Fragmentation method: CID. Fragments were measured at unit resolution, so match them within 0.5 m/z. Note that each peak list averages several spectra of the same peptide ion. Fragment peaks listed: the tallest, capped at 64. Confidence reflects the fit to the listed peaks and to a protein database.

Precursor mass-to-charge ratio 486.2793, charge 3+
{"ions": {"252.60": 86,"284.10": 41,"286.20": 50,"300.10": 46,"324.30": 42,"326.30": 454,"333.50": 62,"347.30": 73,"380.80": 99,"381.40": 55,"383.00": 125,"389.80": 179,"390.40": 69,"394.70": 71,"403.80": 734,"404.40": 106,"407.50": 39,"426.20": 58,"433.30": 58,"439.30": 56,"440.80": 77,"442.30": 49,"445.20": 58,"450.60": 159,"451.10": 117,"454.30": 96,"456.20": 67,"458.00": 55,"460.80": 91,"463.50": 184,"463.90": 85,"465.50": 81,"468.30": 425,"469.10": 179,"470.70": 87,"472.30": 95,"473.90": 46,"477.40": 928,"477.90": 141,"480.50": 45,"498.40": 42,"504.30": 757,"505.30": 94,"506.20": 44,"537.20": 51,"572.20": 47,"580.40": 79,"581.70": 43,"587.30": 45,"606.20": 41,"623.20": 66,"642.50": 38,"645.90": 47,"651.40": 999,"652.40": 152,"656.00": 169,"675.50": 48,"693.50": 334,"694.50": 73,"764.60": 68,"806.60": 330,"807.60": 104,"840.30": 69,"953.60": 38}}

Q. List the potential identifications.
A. SHLIELLFPLM[+15.9949]K
How sure: high, 99%

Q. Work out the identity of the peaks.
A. 252.60 y4 2+; 326.30 y5 2+; 347.30 b6 2+; 383.00 y6 2+; 403.80 b7 2+; 433.30 b4-H2O; 439.30 y7 2+; 468.30 b8-H2O 2+; 477.40 b8 2+; 504.30 y4; 505.30 y4 M+1; 580.40 b5; 651.40 y5; 652.40 y5 M+1; 656.00 b11 2+; 693.50 b6; 694.50 b6 M+1; 764.60 y6; 806.60 b7; 807.60 b7 M+1; 953.60 b8

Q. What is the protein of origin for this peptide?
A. Uncharacterized protein C14G10.02 (SPCC14G10.02, O74415), residues 1036 to 1047.